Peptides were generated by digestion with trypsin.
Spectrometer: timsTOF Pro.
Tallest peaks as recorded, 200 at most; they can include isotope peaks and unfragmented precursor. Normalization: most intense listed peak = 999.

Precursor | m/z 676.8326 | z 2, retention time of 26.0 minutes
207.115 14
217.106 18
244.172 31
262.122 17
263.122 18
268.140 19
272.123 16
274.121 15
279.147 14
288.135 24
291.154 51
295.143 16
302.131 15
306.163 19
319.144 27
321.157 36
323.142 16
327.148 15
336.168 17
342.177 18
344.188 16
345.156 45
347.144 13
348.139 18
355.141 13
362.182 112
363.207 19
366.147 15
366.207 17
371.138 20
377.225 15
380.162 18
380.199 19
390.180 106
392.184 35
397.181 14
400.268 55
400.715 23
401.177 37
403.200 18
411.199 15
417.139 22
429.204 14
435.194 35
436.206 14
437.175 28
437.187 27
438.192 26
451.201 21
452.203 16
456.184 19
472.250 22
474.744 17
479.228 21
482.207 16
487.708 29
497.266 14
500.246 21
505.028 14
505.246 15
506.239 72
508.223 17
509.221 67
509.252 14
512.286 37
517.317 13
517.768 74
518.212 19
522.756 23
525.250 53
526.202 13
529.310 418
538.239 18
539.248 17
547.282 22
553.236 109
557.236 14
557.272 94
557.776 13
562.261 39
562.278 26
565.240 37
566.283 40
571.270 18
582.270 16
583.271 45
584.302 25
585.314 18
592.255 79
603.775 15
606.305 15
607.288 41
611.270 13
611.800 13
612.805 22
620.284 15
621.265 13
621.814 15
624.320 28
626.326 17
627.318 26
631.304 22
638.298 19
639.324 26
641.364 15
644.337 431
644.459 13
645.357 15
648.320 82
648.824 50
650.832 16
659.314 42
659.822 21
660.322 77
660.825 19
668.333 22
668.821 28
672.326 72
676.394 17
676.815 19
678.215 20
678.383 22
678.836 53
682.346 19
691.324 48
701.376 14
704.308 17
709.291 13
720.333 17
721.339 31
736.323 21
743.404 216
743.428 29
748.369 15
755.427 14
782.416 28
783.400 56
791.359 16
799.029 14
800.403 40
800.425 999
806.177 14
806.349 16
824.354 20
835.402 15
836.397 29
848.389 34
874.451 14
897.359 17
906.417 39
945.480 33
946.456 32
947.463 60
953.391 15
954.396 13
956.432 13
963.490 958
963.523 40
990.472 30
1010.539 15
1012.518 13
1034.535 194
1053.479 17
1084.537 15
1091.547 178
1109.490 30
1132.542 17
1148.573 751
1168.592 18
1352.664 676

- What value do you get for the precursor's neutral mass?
  1351.651 Da, from (m/z − 1.00728) × 2.

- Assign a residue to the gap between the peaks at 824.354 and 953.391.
  Observed 129.037, residue mass 129.043, matched to glutamate (E).

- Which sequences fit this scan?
  1) GFGGAYGVDERPK | very high

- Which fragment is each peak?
  y7 = 800.425 | y8 = 963.490 | y11 = 1148.573 | precursor = 1352.664 | y5 = 644.337 | y4 = 529.310 | y6 = 743.404 | y9 = 1034.535 | y10 = 1091.547 | a5 = 362.182 | b6 = 553.236 | b5 = 390.180 | y12 2+ = 648.320 | b7-H2O = 592.255 | y9 2+ = 517.768 | y7-NH3 = 783.400 | y3 = 400.268 | a6 = 525.250 | y12 2+ M+1 = 648.824 | b8-H2O = 691.324 | y11-NH3 2+ = 566.283 | y4-NH3 = 512.286 | int. DER = 401.177 | y8-H2O = 945.480 | y8-NH3 = 946.456 | b11 = 1109.490 | y7-H2O = 782.416 | b4 = 319.144 | y12-H2O 2+ = 639.324 | y5-NH3 = 627.318 | y7 2+ = 400.715 | precursor-NH3 2+ = 668.333 | int. VDER = 500.246 | b9 = 824.354 | y6-H2O 2+ = 363.207 | y5-H2O = 626.326 | b3 = 262.122 | b9-H2O = 806.349 | int. GVD = 272.123 | b10 = 953.391 | b12 2+ = 603.775 | y9-NH3 2+ = 509.252 | b10 M+1 = 954.396

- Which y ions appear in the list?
  y3, y4, y5, y6, y7, y8, y9, y10, y11 and y12.

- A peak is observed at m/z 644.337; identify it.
  m/z 644.337 = y5; the last 5 residues (DERPK), charge 1+.

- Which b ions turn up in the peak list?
  b3, b4, b5, b6, b9, b10, b11 and b12.